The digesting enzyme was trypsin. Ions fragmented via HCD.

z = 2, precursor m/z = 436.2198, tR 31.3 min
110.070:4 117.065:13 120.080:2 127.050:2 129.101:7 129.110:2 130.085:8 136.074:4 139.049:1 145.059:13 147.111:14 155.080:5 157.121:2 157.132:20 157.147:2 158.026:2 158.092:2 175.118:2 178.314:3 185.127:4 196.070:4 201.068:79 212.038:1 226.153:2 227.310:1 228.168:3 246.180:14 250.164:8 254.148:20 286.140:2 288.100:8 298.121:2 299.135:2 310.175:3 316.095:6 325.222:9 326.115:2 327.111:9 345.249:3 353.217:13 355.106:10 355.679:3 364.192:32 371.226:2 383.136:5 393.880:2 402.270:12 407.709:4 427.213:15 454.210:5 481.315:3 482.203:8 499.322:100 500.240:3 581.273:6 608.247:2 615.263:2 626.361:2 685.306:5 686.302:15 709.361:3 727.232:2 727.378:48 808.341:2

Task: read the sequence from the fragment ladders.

From precursor m/z 436.2198 and charge 2+, the neutral mass comes to 870.425 Da.

y ladder, starting at 19.018 for water plus a proton, read from the C-terminus:
y1 147.111: +128.093 = K
y2 246.180: +99.069 = V
y3 345.249: +99.069 = V
y4 402.270: +57.021 = G
y5 499.322: +97.052 = P
y6 727.378: +228.056 = C(+125.05)
Subtract the last y ion from the whole peptide (MH+): 144.05 = a gap that may be G + S (this step gives no order)

These singly charged ions give only part of the sequence: <gap 144.05>C[Nethylmaleimide]PGVVK.

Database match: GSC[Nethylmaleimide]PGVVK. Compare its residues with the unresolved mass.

GS weighs 144.053, for the gap of 144.05.
Total: 870.427 Da calculated, 870.425 Da from the precursor.

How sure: very high
Annotated peaks:
499.322	y5
727.378	y6
364.192	y6^2+
254.148	int PGV
427.213	precursor-H2O^2+
147.111	y1
246.180	y2
145.059	b2
117.065	a2
353.217	int PGVV
402.270	y4
355.106	b3-H2O
130.085	y1-NH3
288.100	int SC[Nethylmaleimide]-CO
482.203	int C[Nethylmaleimide]PGV
250.164	y5^2+
129.101	y1-H2O
316.095	int SC[Nethylmaleimide]
383.136	int C[Nethylmaleimide]PG
155.080	int PG
407.709	y7^2+
228.168	y2-H2O
345.249	y3
355.679	y6-NH3^2+
608.247	b6-H2O
298.121	int C[Nethylmaleimide]P-CO
326.115	int C[Nethylmaleimide]P
127.050	b2-H2O